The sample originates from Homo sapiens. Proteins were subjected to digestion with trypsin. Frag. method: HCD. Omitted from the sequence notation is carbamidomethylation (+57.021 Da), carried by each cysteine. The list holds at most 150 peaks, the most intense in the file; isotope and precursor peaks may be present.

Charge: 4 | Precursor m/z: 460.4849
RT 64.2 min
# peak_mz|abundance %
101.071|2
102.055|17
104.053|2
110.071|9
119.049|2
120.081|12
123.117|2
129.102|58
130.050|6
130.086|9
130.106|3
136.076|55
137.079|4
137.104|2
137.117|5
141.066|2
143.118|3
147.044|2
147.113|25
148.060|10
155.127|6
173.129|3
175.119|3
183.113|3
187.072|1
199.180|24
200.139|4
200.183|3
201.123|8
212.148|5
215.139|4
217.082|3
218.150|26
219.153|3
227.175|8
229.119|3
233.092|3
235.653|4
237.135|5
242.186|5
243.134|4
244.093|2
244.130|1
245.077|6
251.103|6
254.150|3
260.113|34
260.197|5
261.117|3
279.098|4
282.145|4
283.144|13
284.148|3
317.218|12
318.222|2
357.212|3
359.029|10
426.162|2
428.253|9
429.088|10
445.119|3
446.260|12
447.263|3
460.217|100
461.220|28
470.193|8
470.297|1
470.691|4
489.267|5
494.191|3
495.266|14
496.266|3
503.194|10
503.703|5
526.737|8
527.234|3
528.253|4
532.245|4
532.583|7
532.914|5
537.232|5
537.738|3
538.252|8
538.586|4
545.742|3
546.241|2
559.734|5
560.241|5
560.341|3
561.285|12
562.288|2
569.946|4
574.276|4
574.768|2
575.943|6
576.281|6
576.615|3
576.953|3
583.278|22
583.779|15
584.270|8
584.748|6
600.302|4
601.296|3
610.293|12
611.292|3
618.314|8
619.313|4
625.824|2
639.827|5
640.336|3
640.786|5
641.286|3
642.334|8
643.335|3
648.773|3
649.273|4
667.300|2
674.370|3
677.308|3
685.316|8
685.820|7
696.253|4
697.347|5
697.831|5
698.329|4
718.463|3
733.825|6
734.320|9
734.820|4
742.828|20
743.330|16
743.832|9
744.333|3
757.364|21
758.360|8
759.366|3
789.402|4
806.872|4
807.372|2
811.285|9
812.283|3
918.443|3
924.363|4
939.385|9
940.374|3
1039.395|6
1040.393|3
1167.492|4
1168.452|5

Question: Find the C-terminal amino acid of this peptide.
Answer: K = lysine.

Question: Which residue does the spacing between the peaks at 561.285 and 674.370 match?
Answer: Taking the difference yields 113.085, in agreement with leucine or isoleucine (L/I), residue mass 113.084.

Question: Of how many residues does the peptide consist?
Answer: 16 residues long.

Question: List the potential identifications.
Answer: IIKDGEQHEDLN[+0.9840]EVAK
Probability correct: 99%
Next best: nothing close

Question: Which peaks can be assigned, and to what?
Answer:
* 101.071 = Q immonium
* 102.055 = E immonium
* 110.071 = H immonium
* 129.102 = y1-H2O
* 130.086 = y1-NH3
* 130.106 = y1-H2O iso1
* 147.113 = y1
* 199.180 = a2
* 200.139 = y2-H2O
* 200.183 = a2 iso1
* 201.123 = y2-NH3
* 218.150 = y2
* 219.153 = y2 iso1
* 227.175 = b2
* 235.653 = b4++
* 317.218 = y3
* 318.222 = y3 iso1
* 357.212 = int. IKD
* 428.253 = y4-H2O
* 446.260 = y4
* 447.263 = y4 iso1
* 470.297 = b4
* 528.253 = y9++
* 538.252 = y14+++
* 538.586 = y14+++ iso1
* 561.285 = y5
* 562.288 = y5 iso1
* 574.276 = b10-H2O++
* 574.768 = b10-NH3++
* 575.943 = y15+++
* 576.281 = y15+++ iso1
* 576.615 = y15+++ iso2
* 576.953 = y15+++ iso3
* 583.278 = b10++
* 583.779 = b10++ iso1
* 639.827 = b11++
* 674.370 = y6
* 685.316 = y12++
* 685.820 = y12++ iso1
* 733.825 = y13-H2O++
* 734.320 = y13-NH3++
* 734.820 = y13-NH3++ iso1
* 742.828 = y13++
* 743.330 = y13++ iso1
* 743.832 = y13++ iso2
* 744.333 = y13++ iso3
* 789.402 = y7
* 806.872 = y14++
* 807.372 = y14++ iso1
* 918.443 = y8

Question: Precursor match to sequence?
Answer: The calculated m/z equals 460.4837; accordingly, the error equals +2.6 ppm.

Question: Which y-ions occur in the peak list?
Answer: y1, y2, y3, y4, y5, y6, y7, y8, y9, y12, y13, y14 and y15.

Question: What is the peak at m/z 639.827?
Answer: The peak at m/z 639.827 belongs to b11++, i.e. the first 11 residues (IIKDGEQHEDL), charge 2+.

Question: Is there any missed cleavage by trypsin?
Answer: 1, on the C-terminal side of K3.